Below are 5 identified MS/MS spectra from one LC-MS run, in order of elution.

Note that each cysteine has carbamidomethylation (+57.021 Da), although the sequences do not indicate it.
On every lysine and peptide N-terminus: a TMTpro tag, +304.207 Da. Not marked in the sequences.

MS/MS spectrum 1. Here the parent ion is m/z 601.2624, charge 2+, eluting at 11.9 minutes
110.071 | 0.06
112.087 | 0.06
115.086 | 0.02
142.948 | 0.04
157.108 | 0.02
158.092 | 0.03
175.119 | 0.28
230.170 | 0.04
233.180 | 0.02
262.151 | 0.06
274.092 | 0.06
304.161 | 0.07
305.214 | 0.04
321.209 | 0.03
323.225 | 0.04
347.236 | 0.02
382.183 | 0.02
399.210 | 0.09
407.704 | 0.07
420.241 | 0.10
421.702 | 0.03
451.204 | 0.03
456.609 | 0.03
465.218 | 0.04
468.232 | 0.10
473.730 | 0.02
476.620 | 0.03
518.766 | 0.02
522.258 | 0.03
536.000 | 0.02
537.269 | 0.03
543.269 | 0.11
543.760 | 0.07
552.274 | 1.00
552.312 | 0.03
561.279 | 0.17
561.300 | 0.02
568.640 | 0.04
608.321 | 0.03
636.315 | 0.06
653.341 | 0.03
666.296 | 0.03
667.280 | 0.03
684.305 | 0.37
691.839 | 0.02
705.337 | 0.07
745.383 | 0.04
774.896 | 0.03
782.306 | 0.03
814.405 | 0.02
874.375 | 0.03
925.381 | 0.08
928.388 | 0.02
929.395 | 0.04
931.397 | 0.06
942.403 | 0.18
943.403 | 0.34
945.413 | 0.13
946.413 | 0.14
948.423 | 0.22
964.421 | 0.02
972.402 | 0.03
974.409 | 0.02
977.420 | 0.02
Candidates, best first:
1. DSES[+79.9663]HSR (confidence 99%)
Fragment annotation:
110.071 | 0.06 = Imm-H
112.087 | 0.06 = Imm-R-NH3
115.086 | 0.02 = n/a
142.948 | 0.04 = n/a
157.108 | 0.02 = y(1)-H2O
158.092 | 0.03 = y(1)-NH3
175.119 | 0.28 = y(1)
230.170 | 0.04 = n/a
233.180 | 0.02 = n/a
262.151 | 0.06 = y(2)
274.092 | 0.06 = n/a
304.161 | 0.07 = n/a
305.214 | 0.04 = intact tag
321.209 | 0.03 = n/a
323.225 | 0.04 = n/a
347.236 | 0.02 = n/a
382.183 | 0.02 = y(3)-NH3
399.210 | 0.09 = y(3)
407.704 | 0.07 = n/a
420.241 | 0.10 = b(1)
421.702 | 0.03 = b(5)-H3PO4++
451.204 | 0.03 = n/a
456.609 | 0.03 = n/a
465.218 | 0.04 = b(6)-H3PO4++
468.232 | 0.10 = y(4)-H3PO4
473.730 | 0.02 = n/a
476.620 | 0.03 = n/a
518.766 | 0.02 = n/a
522.258 | 0.03 = n/a
536.000 | 0.02 = n/a
537.269 | 0.03 = n/a
543.269 | 0.11 = n/a
543.760 | 0.07 = n/a
552.274 | 1.00 = prec-H3PO4++
552.312 | 0.03 = n/a
561.279 | 0.17 = n/a
561.300 | 0.02 = n/a
568.640 | 0.04 = n/a
608.321 | 0.03 = a(3)
636.315 | 0.06 = b(3)
653.341 | 0.03 = n/a
666.296 | 0.03 = n/a
667.280 | 0.03 = n/a
684.305 | 0.37 = y(6)-H3PO4
691.839 | 0.02 = n/a
705.337 | 0.07 = b(4)-H3PO4
745.383 | 0.04 = n/a
774.896 | 0.03 = n/a
782.306 | 0.03 = n/a
814.405 | 0.02 = n/a
874.375 | 0.03 = n/a
925.381 | 0.08 = n/a
928.388 | 0.02 = n/a
929.395 | 0.04 = n/a
931.397 | 0.06 = n/a
942.403 | 0.18 = n/a
943.403 | 0.34 = n/a
945.413 | 0.13 = n/a
946.413 | 0.14 = n/a
948.423 | 0.22 = n/a
964.421 | 0.02 = n/a
972.402 | 0.03 = n/a
974.409 | 0.02 = n/a
977.420 | 0.02 = n/a

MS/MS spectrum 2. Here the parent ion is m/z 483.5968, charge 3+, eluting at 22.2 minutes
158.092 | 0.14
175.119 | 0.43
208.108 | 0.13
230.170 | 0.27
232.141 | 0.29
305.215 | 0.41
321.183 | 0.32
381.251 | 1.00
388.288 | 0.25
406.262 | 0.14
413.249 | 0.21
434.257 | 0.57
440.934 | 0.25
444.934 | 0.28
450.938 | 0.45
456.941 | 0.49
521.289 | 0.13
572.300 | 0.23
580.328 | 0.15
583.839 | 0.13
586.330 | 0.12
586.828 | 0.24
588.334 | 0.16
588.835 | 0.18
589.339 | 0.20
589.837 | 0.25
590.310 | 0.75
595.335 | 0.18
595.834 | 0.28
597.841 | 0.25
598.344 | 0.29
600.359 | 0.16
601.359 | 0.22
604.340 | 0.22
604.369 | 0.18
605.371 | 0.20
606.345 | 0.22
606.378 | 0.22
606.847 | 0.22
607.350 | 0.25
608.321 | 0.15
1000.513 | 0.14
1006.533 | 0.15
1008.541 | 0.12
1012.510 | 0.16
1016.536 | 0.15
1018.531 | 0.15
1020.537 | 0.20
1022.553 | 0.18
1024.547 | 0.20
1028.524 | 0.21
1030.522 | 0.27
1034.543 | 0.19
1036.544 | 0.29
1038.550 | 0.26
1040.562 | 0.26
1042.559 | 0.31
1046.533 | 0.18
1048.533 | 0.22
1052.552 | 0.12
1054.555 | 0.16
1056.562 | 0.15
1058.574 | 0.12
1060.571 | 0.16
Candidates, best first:
1. ESS[+79.9663]PKGR (confidence 98%)
Fragment annotation:
158.092 | 0.14 = y(1)-NH3
175.119 | 0.43 = y(1)
208.108 | 0.13 = n/a
230.170 | 0.27 = n/a
232.141 | 0.29 = y(2)
305.215 | 0.41 = intact tag
321.183 | 0.32 = n/a
381.251 | 1.00 = y(4)++
388.288 | 0.25 = n/a
406.262 | 0.14 = a(1)
413.249 | 0.21 = n/a
434.257 | 0.57 = b(1)
440.934 | 0.25 = n/a
444.934 | 0.28 = n/a
450.938 | 0.45 = prec-H3PO4+++
456.941 | 0.49 = n/a
521.289 | 0.13 = b(2)
572.300 | 0.23 = n/a
580.328 | 0.15 = n/a
583.839 | 0.13 = n/a
586.330 | 0.12 = n/a
586.828 | 0.24 = n/a
588.334 | 0.16 = n/a
588.835 | 0.18 = n/a
589.339 | 0.20 = n/a
589.837 | 0.25 = n/a
590.310 | 0.75 = b(3)-H3PO4
595.335 | 0.18 = n/a
595.834 | 0.28 = n/a
597.841 | 0.25 = n/a
598.344 | 0.29 = n/a
600.359 | 0.16 = n/a
601.359 | 0.22 = n/a
604.340 | 0.22 = n/a
604.369 | 0.18 = n/a
605.371 | 0.20 = n/a
606.345 | 0.22 = n/a
606.378 | 0.22 = n/a
606.847 | 0.22 = n/a
607.350 | 0.25 = n/a
608.321 | 0.15 = n/a
1000.513 | 0.14 = n/a
1006.533 | 0.15 = n/a
1008.541 | 0.12 = n/a
1012.510 | 0.16 = n/a
1016.536 | 0.15 = n/a
1018.531 | 0.15 = n/a
1020.537 | 0.20 = n/a
1022.553 | 0.18 = n/a
1024.547 | 0.20 = n/a
1028.524 | 0.21 = n/a
1030.522 | 0.27 = n/a
1034.543 | 0.19 = n/a
1036.544 | 0.29 = n/a
1038.550 | 0.26 = n/a
1040.562 | 0.26 = n/a
1042.559 | 0.31 = n/a
1046.533 | 0.18 = n/a
1048.533 | 0.22 = n/a
1052.552 | 0.12 = n/a
1054.555 | 0.16 = n/a
1056.562 | 0.15 = n/a
1058.574 | 0.12 = n/a
1060.571 | 0.16 = n/a

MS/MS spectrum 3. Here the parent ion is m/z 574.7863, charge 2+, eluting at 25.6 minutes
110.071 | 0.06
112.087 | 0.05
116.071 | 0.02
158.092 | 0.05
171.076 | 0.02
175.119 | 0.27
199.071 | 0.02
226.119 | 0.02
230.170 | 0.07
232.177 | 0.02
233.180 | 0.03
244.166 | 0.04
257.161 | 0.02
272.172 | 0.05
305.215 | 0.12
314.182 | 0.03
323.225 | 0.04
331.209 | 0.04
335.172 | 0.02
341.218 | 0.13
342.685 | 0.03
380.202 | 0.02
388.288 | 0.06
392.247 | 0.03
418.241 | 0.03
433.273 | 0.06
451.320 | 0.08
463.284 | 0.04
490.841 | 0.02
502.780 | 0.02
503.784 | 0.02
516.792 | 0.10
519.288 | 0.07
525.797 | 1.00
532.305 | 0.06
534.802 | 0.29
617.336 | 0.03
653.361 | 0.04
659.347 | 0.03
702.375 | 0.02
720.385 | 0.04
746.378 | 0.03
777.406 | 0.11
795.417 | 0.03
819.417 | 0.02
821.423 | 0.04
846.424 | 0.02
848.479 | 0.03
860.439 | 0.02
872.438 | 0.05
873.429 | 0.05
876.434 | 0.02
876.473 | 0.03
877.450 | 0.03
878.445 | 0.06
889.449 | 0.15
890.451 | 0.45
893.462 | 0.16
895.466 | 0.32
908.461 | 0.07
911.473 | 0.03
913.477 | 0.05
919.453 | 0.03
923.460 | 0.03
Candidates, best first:
1. SAS[+79.9663]TSGVR (confidence 98%)
Fragment annotation:
110.071 | 0.06 = n/a
112.087 | 0.05 = Imm-R-NH3
116.071 | 0.02 = n/a
158.092 | 0.05 = y(1)-NH3
171.076 | 0.02 = n/a
175.119 | 0.27 = y(1)
199.071 | 0.02 = n/a
226.119 | 0.02 = n/a
230.170 | 0.07 = n/a
232.177 | 0.02 = n/a
233.180 | 0.03 = n/a
244.166 | 0.04 = n/a
257.161 | 0.02 = y(2)-NH3
272.172 | 0.05 = n/a
305.215 | 0.12 = intact tag
314.182 | 0.03 = y(3)-NH3
323.225 | 0.04 = n/a
331.209 | 0.04 = y(3)
335.172 | 0.02 = n/a
341.218 | 0.13 = n/a
342.685 | 0.03 = n/a
380.202 | 0.02 = n/a
388.288 | 0.06 = n/a
392.247 | 0.03 = b(1)
418.241 | 0.03 = y(4)
433.273 | 0.06 = n/a
451.320 | 0.08 = n/a
463.284 | 0.04 = b(2)
490.841 | 0.02 = n/a
502.780 | 0.02 = n/a
503.784 | 0.02 = n/a
516.792 | 0.10 = n/a
519.288 | 0.07 = y(5)
525.797 | 1.00 = prec-H3PO4++
532.305 | 0.06 = b(3)-H3PO4
534.802 | 0.29 = n/a
617.336 | 0.03 = n/a
653.361 | 0.04 = n/a
659.347 | 0.03 = y(7)-H3PO4
702.375 | 0.02 = n/a
720.385 | 0.04 = b(5)-H3PO4
746.378 | 0.03 = n/a
777.406 | 0.11 = b(6)-H3PO4
795.417 | 0.03 = n/a
819.417 | 0.02 = n/a
821.423 | 0.04 = n/a
846.424 | 0.02 = n/a
848.479 | 0.03 = n/a
860.439 | 0.02 = n/a
872.438 | 0.05 = n/a
873.429 | 0.05 = n/a
876.434 | 0.02 = n/a
876.473 | 0.03 = b(7)-H3PO4
877.450 | 0.03 = n/a
878.445 | 0.06 = n/a
889.449 | 0.15 = n/a
890.451 | 0.45 = n/a
893.462 | 0.16 = n/a
895.466 | 0.32 = n/a
908.461 | 0.07 = n/a
911.473 | 0.03 = n/a
913.477 | 0.05 = n/a
919.453 | 0.03 = n/a
923.460 | 0.03 = n/a

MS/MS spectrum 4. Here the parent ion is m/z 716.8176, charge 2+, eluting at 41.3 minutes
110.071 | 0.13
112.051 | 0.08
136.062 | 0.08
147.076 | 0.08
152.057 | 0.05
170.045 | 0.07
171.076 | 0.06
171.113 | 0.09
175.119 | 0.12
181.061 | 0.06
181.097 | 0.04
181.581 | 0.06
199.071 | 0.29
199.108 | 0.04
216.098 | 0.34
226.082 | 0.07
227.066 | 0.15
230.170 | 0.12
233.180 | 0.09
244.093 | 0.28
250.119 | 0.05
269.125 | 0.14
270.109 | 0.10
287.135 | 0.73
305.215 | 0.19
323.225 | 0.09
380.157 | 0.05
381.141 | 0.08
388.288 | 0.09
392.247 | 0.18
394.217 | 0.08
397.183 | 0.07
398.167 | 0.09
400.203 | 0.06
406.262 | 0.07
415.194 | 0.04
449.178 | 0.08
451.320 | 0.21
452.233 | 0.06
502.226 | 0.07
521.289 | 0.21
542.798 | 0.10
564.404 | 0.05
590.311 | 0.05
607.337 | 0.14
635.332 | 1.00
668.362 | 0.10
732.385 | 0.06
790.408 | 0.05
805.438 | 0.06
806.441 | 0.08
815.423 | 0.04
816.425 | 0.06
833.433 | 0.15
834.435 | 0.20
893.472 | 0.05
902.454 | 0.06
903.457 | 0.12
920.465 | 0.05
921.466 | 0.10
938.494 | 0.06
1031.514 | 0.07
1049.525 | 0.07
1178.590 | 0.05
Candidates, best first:
1. SENPTSQAS[+79.9663]Q (confidence 99%)
Fragment annotation:
110.071 | 0.13 = n/a
112.051 | 0.08 = n/a
136.062 | 0.08 = n/a
147.076 | 0.08 = y(1)
152.057 | 0.05 = n/a
170.045 | 0.07 = n/a
171.076 | 0.06 = n/a
171.113 | 0.09 = int(PT-CO)
175.119 | 0.12 = n/a
181.061 | 0.06 = n/a
181.097 | 0.04 = int(PT-H2O)
181.581 | 0.06 = n/a
199.071 | 0.29 = n/a
199.108 | 0.04 = int(PT)
216.098 | 0.34 = y(2)-H3PO4
226.082 | 0.07 = int(EN-H2O)
227.066 | 0.15 = n/a
230.170 | 0.12 = n/a
233.180 | 0.09 = n/a
244.093 | 0.28 = int(EN)
250.119 | 0.05 = n/a
269.125 | 0.14 = n/a
270.109 | 0.10 = n/a
287.135 | 0.73 = y(3)-H3PO4
305.215 | 0.19 = intact tag
323.225 | 0.09 = n/a
380.157 | 0.05 = n/a
381.141 | 0.08 = n/a
388.288 | 0.09 = n/a
392.247 | 0.18 = b(1)
394.217 | 0.08 = n/a
397.183 | 0.07 = n/a
398.167 | 0.09 = n/a
400.203 | 0.06 = n/a
406.262 | 0.07 = n/a
415.194 | 0.04 = y(4)-H3PO4
449.178 | 0.08 = n/a
451.320 | 0.21 = n/a
452.233 | 0.06 = n/a
502.226 | 0.07 = y(5)-H3PO4
521.289 | 0.21 = b(2)
542.798 | 0.10 = n/a
564.404 | 0.05 = n/a
590.311 | 0.05 = n/a
607.337 | 0.14 = a(3)
635.332 | 1.00 = b(3)
668.362 | 0.10 = n/a
732.385 | 0.06 = b(4)
790.408 | 0.05 = n/a
805.438 | 0.06 = a(5)
806.441 | 0.08 = n/a
815.423 | 0.04 = b(5)-H2O
816.425 | 0.06 = n/a
833.433 | 0.15 = b(5)
834.435 | 0.20 = n/a
893.472 | 0.05 = n/a
902.454 | 0.06 = b(6)-H2O
903.457 | 0.12 = n/a
920.465 | 0.05 = b(6)
921.466 | 0.10 = n/a
938.494 | 0.06 = n/a
1031.514 | 0.07 = n/a
1049.525 | 0.07 = n/a
1178.590 | 0.05 = n/a

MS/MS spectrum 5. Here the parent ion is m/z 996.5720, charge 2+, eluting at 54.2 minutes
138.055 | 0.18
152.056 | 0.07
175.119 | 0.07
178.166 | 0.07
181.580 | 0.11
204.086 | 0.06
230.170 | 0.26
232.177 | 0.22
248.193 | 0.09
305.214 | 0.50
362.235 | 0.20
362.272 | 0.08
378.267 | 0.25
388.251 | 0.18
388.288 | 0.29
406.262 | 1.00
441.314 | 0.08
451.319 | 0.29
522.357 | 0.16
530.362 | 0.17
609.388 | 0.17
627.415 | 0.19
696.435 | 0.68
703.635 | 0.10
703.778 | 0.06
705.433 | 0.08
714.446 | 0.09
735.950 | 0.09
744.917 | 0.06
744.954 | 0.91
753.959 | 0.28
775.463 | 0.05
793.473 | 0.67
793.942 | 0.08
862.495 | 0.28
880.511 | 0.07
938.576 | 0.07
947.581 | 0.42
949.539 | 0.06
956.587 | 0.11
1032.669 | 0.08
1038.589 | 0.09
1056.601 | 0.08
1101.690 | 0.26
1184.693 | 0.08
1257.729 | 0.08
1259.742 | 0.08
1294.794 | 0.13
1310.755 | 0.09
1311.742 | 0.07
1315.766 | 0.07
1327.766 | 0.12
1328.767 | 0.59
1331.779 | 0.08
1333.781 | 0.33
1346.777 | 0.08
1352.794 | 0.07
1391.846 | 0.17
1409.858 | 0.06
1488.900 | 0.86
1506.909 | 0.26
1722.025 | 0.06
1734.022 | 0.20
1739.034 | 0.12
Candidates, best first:
1. TPPKS[+79.9663]PSSAK (confidence 99%)
Fragment annotation:
138.055 | 0.18 = n/a
152.056 | 0.07 = n/a
175.119 | 0.07 = n/a
178.166 | 0.07 = n/a
181.580 | 0.11 = n/a
204.086 | 0.06 = n/a
230.170 | 0.26 = n/a
232.177 | 0.22 = n/a
248.193 | 0.09 = n/a
305.214 | 0.50 = intact tag
362.235 | 0.20 = n/a
362.272 | 0.08 = n/a
378.267 | 0.25 = a(1)
388.251 | 0.18 = n/a
388.288 | 0.29 = n/a
406.262 | 1.00 = b(1)
441.314 | 0.08 = n/a
451.319 | 0.29 = y(1)
522.357 | 0.16 = y(2)
530.362 | 0.17 = int(PK)
609.388 | 0.17 = y(3)
627.415 | 0.19 = int(PPK)
696.435 | 0.68 = n/a
703.635 | 0.10 = n/a
703.778 | 0.06 = n/a
705.433 | 0.08 = n/a
714.446 | 0.09 = n/a
735.950 | 0.09 = n/a
744.917 | 0.06 = n/a
744.954 | 0.91 = y(9)-H3PO4++
753.959 | 0.28 = n/a
775.463 | 0.05 = y(5)-H2O
793.473 | 0.67 = y(5)
793.942 | 0.08 = y(9)++
862.495 | 0.28 = y(6)-H3PO4
880.511 | 0.07 = n/a
938.576 | 0.07 = n/a
947.581 | 0.42 = prec-H3PO4++
949.539 | 0.06 = n/a
956.587 | 0.11 = n/a
1032.669 | 0.08 = b(4)
1038.589 | 0.09 = n/a
1056.601 | 0.08 = n/a
1101.690 | 0.26 = b(5)-H3PO4
1184.693 | 0.08 = n/a
1257.729 | 0.08 = n/a
1259.742 | 0.08 = n/a
1294.794 | 0.13 = y(7)-H3PO4
1310.755 | 0.09 = n/a
1311.742 | 0.07 = n/a
1315.766 | 0.07 = n/a
1327.766 | 0.12 = n/a
1328.767 | 0.59 = n/a
1331.779 | 0.08 = n/a
1333.781 | 0.33 = n/a
1346.777 | 0.08 = n/a
1352.794 | 0.07 = n/a
1391.846 | 0.17 = y(8)-H3PO4
1409.858 | 0.06 = n/a
1488.900 | 0.86 = y(9)-H3PO4
1506.909 | 0.26 = n/a
1722.025 | 0.06 = n/a
1734.022 | 0.20 = n/a
1739.034 | 0.12 = n/a

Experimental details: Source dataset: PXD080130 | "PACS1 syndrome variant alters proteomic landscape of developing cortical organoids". The sample derives from Homo sapiens. Sample conditions: material: cortical organoids. Cleaved with trypsin. Spectra were recorded on Orbitrap Fusion Lumos using HCD fragmentation.